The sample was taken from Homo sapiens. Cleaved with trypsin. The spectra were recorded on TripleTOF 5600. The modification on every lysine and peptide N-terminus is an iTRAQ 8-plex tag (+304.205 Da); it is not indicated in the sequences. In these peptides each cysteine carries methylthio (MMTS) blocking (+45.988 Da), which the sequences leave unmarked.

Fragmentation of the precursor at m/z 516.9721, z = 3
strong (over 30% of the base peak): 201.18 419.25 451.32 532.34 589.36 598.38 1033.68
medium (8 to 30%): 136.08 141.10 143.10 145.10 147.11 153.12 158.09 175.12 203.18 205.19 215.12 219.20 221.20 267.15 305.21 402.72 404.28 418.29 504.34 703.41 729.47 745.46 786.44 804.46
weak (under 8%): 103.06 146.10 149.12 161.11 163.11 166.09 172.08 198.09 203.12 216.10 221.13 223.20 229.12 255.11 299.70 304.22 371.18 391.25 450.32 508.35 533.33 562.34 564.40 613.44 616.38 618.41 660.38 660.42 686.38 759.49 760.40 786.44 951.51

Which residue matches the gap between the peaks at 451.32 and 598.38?
Peak-to-peak difference 147.06; matches phenylalanine (F), residue mass 147.07.

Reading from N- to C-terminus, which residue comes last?
Lysine, K.

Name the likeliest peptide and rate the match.
NIGNTFFK
Match confidence: high
Alternatives: none close

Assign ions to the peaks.
  299.70 y2²⁺
  305.21 cleaved tag
  391.25 a1
  419.25 b1
  451.32 y1
  504.34 a2
  532.34 b2
  589.36 b3
  598.38 y2
  686.38 b4-NH3
  703.41 b4
  745.46 y3
  786.44 b5-H2O
  804.46 b5
  951.51 b6

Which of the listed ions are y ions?
y1, y2 and y3.

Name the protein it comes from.
Peptidyl-prolyl cis-trans isomerase D (PPID, Q08752), residues 228 to 235.

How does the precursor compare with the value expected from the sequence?
By calculation the m/z is 516.9713, which means an error of +1.5 ppm.

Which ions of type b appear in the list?
b1, b2, b3, b4, b5 and b6.